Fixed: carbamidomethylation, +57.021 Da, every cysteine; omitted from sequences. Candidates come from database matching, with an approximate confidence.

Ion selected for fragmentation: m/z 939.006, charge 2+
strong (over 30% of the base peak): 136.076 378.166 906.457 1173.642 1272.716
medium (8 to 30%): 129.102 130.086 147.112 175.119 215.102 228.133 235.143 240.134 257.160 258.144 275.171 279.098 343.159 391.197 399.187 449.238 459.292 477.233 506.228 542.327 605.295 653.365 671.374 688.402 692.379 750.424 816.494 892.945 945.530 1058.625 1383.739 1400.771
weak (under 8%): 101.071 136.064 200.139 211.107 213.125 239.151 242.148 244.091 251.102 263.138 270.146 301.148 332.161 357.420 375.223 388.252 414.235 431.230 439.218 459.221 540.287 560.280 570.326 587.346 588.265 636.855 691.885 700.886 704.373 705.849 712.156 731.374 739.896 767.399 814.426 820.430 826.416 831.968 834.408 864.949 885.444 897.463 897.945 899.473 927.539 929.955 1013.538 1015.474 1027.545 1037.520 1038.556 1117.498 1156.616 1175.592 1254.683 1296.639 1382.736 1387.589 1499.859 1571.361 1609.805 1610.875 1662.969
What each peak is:
Q immonium: 101.07
y1-18: 129.10
y1-17: 130.09
Y immonium: 136.08
y1: 147.11
internal VQ-28: 200.14
b2: 215.10
internal VQ: 228.13
internal YV-28: 235.14
internal LQ: 242.15
internal DY-28: 251.10
y2-18: 257.16
y2-17: 258.14
internal YV: 263.14
y2: 275.17
internal DY: 279.10
internal TQA: 301.15
internal QVD: 343.16
b3: 378.17
y3: 388.25
internal YVQ: 391.20
internal TQAL: 414.24
a4: 449.24
b4-18: 459.22
y4: 459.29
b4: 477.23
internal DYVQ: 506.23
y5-17: 570.33
y5: 587.35
b5-17: 588.27
b5: 605.30
y11(2+): 636.86
y6-17: 671.37
y6: 688.40
y12-18(2+): 691.89
y12-17(2+): 692.38
y12(2+): 700.89
b6: 704.37
y13(2+): 750.42
y7: 816.49
y14(2+): 831.97
y8-18: 927.54
y8: 945.53
y9: 1058.63
y10-17: 1156.62
y10: 1173.64
y11-18: 1254.68
y11: 1272.72
y12-17: 1383.74
y12: 1400.77
y13: 1499.86
Proposed peptide: VDYVQVDLEKTQALQK
Probability: 99%
Modified residues: none; Formula: C83H137N21O28; Bond coverage: 14 of 15; Precursor neutral mass: 1875.997 Da

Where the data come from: Sample conditions: run type: standard. Fragmentation used: HCD. Sample: chemically synthesised peptides.